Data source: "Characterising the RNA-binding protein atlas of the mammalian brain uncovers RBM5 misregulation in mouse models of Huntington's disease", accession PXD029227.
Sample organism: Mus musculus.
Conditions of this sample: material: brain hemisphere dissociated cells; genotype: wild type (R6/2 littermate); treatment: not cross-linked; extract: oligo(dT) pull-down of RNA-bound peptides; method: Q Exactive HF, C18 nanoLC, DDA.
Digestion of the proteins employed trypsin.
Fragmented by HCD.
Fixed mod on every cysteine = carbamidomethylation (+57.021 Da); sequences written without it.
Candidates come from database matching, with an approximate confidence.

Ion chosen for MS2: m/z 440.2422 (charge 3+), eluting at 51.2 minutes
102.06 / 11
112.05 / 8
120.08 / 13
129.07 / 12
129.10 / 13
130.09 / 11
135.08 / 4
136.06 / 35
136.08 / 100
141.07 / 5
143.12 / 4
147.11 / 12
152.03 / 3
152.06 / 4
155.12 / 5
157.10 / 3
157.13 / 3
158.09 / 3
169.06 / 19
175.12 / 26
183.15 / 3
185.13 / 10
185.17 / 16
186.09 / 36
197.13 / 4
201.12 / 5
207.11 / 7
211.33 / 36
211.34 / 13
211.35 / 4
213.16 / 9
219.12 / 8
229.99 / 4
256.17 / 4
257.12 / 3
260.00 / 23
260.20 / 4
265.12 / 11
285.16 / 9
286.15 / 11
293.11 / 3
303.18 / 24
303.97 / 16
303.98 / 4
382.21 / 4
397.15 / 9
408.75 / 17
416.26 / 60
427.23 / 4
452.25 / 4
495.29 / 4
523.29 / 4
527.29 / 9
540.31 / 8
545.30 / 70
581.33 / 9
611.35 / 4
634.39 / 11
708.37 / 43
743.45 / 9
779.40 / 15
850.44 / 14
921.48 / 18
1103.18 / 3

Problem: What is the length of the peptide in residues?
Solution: 12 residues in total.

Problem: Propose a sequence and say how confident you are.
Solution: GQVLAAAYELQR - 0.99

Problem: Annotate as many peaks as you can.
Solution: y1 = 175.12 | y2 = 303.18 | y3 = 416.26 | y4 = 545.30 | y5 = 708.37 | y6 = 779.40 | y7 = 850.44 | y8 = 921.48 | b2 = 186.09 | b3 = 285.16 | b6 = 540.31 | b7 = 611.35 | y2-NH3 = 286.15 | y4-H2O = 527.29 | b2-NH3 = 169.06 | b5-NH3 = 452.25 | b6-NH3 = 523.29 | a2 = 158.09 | int. LA-CO = 157.13 | int. LA = 185.13 | int. VL-CO = 185.17 | int. VL = 213.16 | int. LAA = 256.17 | int. YE-CO = 265.12 | int. YE = 293.11 | E immonium = 102.06 | Y immonium = 136.08

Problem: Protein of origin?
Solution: Spectrin beta chain (Sptbn2, Q68FG2), residues 1794 to 1805.

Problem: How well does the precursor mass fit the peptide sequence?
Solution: By calculation the m/z is 440.2420, which means an error of +0.5 ppm.

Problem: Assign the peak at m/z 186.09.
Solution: m/z 186.09 is identified as b2, representing the first 2 residues (GQ), charge 1+.

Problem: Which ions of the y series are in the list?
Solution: y1, y2, y3, y4, y5, y6, y7 and y8.